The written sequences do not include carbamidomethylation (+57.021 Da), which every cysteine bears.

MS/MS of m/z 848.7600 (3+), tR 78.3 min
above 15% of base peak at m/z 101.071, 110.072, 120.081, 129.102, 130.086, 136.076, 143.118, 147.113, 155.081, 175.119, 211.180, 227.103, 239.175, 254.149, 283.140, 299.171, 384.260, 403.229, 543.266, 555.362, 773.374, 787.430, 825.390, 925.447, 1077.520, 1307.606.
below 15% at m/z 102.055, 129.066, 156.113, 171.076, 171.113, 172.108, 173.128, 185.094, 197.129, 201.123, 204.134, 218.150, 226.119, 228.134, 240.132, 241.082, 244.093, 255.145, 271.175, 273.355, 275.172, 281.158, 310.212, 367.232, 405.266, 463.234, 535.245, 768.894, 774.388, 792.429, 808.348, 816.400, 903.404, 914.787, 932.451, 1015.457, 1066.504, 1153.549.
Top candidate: GLAGLPGQPGPPGHPGPPGEPGTDGAAGK with an M+1 precursor
Match probability: 90%
Mods: none
Theoretical neutral mass: 2542.2564 Da
Intensity explained: 48%
Cleavages seen: 10 of 28
From protein: Collagen alpha-1(XVI) chain (COL16A1, Q07092)
Position in protein: 1323-1351
Annotated peaks: 101.071 (Q immonium), 102.055 (E immonium), 110.072 (H immonium), 129.102 (y1-H2O), 130.086 (y1-NH3), 143.118 (a2), 147.113 (y1), 171.113 (b2), 204.134 (y2), 244.093 (internal-DGA), 271.175 (a4), 275.172 (y3), 281.158 (b4-H2O), 283.140 (internal-PGQ), 299.171 (b4), 403.229 (y5), 543.266 (internal-PGPPGH), 773.374 (y9), 925.447 (y21++), 1066.504 (y24++), 1153.549 (y13)

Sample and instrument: Source organism: Homo sapiens. Experimental condition: material: primary fibroblasts; treatment: interleukin 1-beta; extract: cytoplasmic fraction; method: Q Exactive, data-dependent, label-free. Peptides were generated by digestion with trypsin. Acquired with HCD fragmentation.